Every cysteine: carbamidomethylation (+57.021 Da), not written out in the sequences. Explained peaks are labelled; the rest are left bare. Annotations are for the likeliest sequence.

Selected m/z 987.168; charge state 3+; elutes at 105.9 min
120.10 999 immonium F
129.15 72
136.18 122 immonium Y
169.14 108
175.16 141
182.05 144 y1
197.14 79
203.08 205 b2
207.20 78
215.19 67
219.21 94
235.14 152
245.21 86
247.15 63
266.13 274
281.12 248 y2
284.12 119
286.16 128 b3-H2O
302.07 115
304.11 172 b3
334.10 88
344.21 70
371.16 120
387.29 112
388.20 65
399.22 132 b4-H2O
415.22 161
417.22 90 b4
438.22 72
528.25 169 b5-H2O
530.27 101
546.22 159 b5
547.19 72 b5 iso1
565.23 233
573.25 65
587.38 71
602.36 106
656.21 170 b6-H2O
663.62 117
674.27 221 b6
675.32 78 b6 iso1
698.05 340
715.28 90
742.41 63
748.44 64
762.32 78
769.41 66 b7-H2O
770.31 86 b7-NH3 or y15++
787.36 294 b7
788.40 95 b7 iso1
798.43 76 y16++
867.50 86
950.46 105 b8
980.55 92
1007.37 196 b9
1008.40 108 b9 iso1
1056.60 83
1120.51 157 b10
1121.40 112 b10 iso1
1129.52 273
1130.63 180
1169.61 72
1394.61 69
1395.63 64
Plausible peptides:
#1 SDTLEQIYGIPM(ox)GILPHPAGAAPVSFVY - 0.90
Mods: oxidation on M12 | Elemental formula: C137H207N31O40S | Theoretical neutral mass: 2958.4837 Da | Order not shown by the fragments: S1-D2, P11-M12, G13-F26

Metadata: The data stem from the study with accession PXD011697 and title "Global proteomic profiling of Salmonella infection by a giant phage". Biological source: Salmonella phage SPN3US. Recorded for this sample: material: cells; medium: M9CA medium with glucose. Enzyme used for proteolysis: trypsin. The measurements were made on Orbitrap Fusion Lumos. The fragment scans are low resolution (about ±0.5 m/z).